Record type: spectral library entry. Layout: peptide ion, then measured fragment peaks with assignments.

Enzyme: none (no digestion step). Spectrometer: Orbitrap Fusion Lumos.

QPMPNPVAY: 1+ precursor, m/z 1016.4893
<pre>
167.081|17
169.133|32
184.107|16
197.128|28
208.107|21
209.091|8
212.102|87
226.118|8 (b2+)
229.100|7
253.117|9 (y2+)
268.164|29 (int(PVA))
298.121|12
309.154|18 (int(PNP))
339.147|11
340.131|34
343.142|37 (int(MPN))
357.157|28 (b3+)
380.227|20
391.197|12
408.221|21 (int(PNPV))
440.195|10 (int(PMPN))
449.238|48 (y4+)
479.256|16 (int(PNPVA))
506.206|22
511.270|8
522.248|14
523.230|24
550.242|20 (b5-H2O+)
551.227|50 (b5-NH3+)
552.211|7
648.281|11 (b6-NH3+)
660.330|19 (y6+)
702.326|22
718.368|9
719.355|8
746.368|9 (b7-H2O+)
747.350|8 (b7-NH3+)
817.400|11 (b8-H2O+)
835.412|8 (b8+)
998.472|100 (precursor-H2O+)
</pre>
Posterior probability: 99%

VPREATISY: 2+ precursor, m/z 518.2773
<pre>
129.102|6
136.076|17 (imm(Y))
165.054|13
182.081|51 (y1+)
187.144|2
201.123|3 (int(IS))
223.107|12
251.102|6 (y2-H2O+)
269.113|63 (y2+)
525.313|2 (a5+)
537.277|3
553.308|7 (b5+)
555.287|5 (int(PREAT))
610.327|6
626.360|9 (a6+)
636.345|21 (b6-H2O+)
650.362|3
654.356|65 (b6+)
668.372|11 (int(PREATI))
695.419|7
721.434|6
723.418|14
737.393|11
739.445|82 (a7+)
741.388|5
749.430|8 (b7-H2O+)
755.403|12
767.440|100 (b7+)
807.398|3
810.483|4
824.461|5
826.477|16 (a8+)
836.461|26 (b8-H2O+)
839.426|3 (y7+)
854.472|62 (b8+)
872.481|2
904.450|3
918.467|4 (y8-H2O+)
936.477|18 (y8+)
1017.532|3
</pre>
Posterior probability: 99%

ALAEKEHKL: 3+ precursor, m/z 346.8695
<pre>
102.055|14 (imm(E))
110.071|20 (imm(H))
122.081|18
129.102|78
132.101|7 (y1+)
136.075|8
157.133|100 (a2+)
173.092|33 (int(AE-CO))
185.128|18 (b2+)
201.087|11 (int(AE))
240.134|14
249.097|9 (int(EH-H2O))
260.195|27 (y2+)
266.160|35 (int(HK))
267.108|20 (int(EH))
309.153|11
310.195|16
326.673|9
327.699|7 (y5++)
362.191|12
377.190|14 (int(KEH-H2O))
395.202|28 (int(KEH))
397.255|27 (y3+)
478.238|8
508.286|9 (y4-H2O+)
523.297|22 (int(KEHK))
524.246|7 (int(EKEH))
526.297|12 (y4+)
567.287|14
595.281|12
634.331|25
652.341|10
654.390|25 (y5+)
723.377|12
741.388|25
765.425|36 (y6-H2O+)
783.434|12 (y6+)
854.467|47 (y7+)
1019.944|9
1020.087|8
</pre>
Posterior probability: 99%

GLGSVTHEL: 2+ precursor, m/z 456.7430
<pre>
110.071|13 (imm(H))
129.102|5
143.118|93 (a2+)
171.112|20 (b2+)
187.144|12
199.180|9
228.134|4 (b3+)
239.113|11 (int(TH))
243.133|4 (y2-H2O+)
267.108|7 (int(HE))
347.111|4
363.203|4
368.155|7 (int(THE))
375.107|4
393.117|4
398.202|28 (y3+)
421.218|30
453.218|3
454.239|11
460.254|8
464.224|9
467.223|3 (int(VTHE))
482.234|17
492.254|6
499.250|24 (y4+)
554.253|4
569.316|4
583.279|6
589.307|47
593.265|6
597.312|15
611.277|27
615.321|4
685.349|8 (y6+)
686.359|100
698.346|7
724.360|15 (y7-H2O+)
742.371|79 (y7+)
763.370|4 (b8-H2O+)
894.463|7
</pre>
Posterior probability: 95%